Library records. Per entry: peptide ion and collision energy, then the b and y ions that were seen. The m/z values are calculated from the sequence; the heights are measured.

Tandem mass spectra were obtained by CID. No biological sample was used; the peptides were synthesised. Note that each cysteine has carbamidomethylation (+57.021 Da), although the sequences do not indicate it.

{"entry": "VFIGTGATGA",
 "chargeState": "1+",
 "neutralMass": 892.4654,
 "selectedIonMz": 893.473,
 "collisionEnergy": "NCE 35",
 "mzs": [360.228, 376.183, 417.250, 477.230, 518.297, 534.252, 575.319, 646.356, 647.336, 794.404],
 "intensities": [2, 5, 2, 18, 8, 72, 15, 67, 100, 5],
 "label": ["b3", "y5", "b4", "y6", "b5", "y7", "b6", "b7", "y8", "y9"]}

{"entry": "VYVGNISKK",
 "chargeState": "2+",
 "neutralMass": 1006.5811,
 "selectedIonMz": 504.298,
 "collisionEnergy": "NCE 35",
 "mzs": [147.113, 263.139, 275.208, 362.240, 373.232, 419.229, 454.764, 475.324, 589.367, 646.356, 733.388, 745.457, 861.483, 908.520],
 "intensities": [1, 47, 2, 9, 28, 1, 38, 4, 5, 50, 1, 100, 4, 6],
 "label": ["y1", "b2", "y2", "y3", "y7++", "b4", "y8++", "y4", "y5", "b6", "b7", "y7", "b8", "y8"]}

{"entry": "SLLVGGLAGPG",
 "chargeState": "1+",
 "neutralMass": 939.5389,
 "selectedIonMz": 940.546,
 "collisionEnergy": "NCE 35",
 "mzs": [413.276, 414.235, 471.256, 527.319, 528.278, 627.346, 640.403, 711.440, 740.430, 768.461, 865.514],
 "intensities": [1, 2, 5, 5, 17, 13, 27, 61, 29, 100, 9],
 "label": ["b4", "y5", "y6", "b6", "y7", "y8", "b7", "b8", "y9", "b9", "b10"]}